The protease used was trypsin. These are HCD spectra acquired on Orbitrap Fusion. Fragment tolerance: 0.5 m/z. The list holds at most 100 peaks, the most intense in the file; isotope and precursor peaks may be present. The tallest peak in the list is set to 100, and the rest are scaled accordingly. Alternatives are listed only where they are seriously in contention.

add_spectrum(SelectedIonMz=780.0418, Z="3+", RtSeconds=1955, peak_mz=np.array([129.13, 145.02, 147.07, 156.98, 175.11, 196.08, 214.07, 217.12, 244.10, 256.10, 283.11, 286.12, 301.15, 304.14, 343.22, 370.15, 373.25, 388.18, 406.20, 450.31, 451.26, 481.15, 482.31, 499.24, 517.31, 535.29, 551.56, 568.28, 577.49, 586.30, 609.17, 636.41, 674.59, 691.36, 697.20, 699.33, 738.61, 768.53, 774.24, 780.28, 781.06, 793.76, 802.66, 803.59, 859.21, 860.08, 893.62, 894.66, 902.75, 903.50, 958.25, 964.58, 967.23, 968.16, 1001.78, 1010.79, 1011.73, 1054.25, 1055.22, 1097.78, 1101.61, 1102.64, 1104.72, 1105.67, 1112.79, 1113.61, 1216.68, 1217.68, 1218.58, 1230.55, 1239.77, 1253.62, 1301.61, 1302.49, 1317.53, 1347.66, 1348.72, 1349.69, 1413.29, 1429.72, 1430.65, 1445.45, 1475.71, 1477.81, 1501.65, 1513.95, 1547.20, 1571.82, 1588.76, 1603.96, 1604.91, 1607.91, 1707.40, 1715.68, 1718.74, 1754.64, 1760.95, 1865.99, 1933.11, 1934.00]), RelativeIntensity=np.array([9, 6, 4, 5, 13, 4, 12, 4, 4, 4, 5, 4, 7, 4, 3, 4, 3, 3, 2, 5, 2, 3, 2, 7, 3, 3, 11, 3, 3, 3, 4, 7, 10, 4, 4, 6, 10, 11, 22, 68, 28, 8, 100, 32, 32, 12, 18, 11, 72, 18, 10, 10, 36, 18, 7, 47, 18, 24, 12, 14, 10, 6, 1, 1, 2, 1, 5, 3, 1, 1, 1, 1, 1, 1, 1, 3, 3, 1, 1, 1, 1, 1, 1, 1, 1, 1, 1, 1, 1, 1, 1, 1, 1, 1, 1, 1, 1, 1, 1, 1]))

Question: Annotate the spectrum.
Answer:
- 145.02: b2
- 156.98: y1-H2O
- 175.11: y1
- 214.07: b3-H2O
- 286.12: y2-NH3
- 301.15: b4-H2O
- 388.18: b5-H2O
- 406.20: b5
- 450.31: y3
- 517.31: b6-H2O
- 535.29: b6
- 551.56: y10²⁺
- 609.17: y11²⁺
- 636.41: y5
- 674.59: y12²⁺
- 738.61: y13²⁺
- 802.66: y15²⁺ or b17²⁺
- 859.21: y16²⁺
- 893.62: y8
- 894.66: y8 iso1
- 902.75: y17²⁺
- 958.25: y18-H2O²⁺
- 964.58: y9
- 967.23: y18²⁺
- 1010.79: y19²⁺
- 1054.25: y20²⁺
- 1097.78: y21²⁺
- 1101.61: y10
- 1102.64: y10 iso1
- 1216.68: y11
- 1217.68: y11 iso1
- 1347.66: y12
- 1348.72: y12 iso1

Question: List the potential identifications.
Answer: GSSSSESLGAQMDHAGTVSVFKR, probability 0.99

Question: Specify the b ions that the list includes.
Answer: b2, b5 and b6.

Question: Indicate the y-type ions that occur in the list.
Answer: y1, y3, y5, y8, y9, y10, y11, y12, y13, y16, y17, y18, y19, y20 and y21.

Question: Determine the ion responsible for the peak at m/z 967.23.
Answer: Ion y18²⁺ is the peak at m/z 967.23: the last 18 residues (ESLGAQMDHAGTVSVFKR), charge 2+.